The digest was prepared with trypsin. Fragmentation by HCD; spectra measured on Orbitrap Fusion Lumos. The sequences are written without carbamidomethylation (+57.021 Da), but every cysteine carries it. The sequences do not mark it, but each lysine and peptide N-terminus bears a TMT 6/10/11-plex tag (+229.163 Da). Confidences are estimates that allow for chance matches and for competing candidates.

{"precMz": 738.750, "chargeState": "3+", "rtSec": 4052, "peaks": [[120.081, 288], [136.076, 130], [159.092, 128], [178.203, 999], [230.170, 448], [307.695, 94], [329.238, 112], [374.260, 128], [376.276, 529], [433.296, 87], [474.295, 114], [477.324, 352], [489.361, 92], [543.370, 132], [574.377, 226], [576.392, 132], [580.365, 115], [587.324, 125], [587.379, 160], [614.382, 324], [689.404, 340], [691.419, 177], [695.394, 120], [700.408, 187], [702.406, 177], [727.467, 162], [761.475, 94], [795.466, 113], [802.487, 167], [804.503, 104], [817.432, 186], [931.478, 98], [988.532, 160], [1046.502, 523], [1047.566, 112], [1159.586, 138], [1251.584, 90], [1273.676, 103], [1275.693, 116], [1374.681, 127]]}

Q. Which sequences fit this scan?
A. MILDDGGDLTNLIHTK [90%]

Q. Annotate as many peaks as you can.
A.
- y(1) +K, 376.276
- y(2) +T, 477.324
- y(3) +H, 614.382
- y(3)^2, 307.695
- y(4) +I, 727.467
- b(2) +MI, 474.295
- b(3) +L, 587.379
- b(4) +D, 702.406
- b(5) +D, 817.432
- b(7) +GG, 931.478
- b(8) +D, 1046.502
- b(9) +L, 1159.586
- b(11) +TN, 1374.681
- intact tag, 230.170

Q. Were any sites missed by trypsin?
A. The peptide contains none.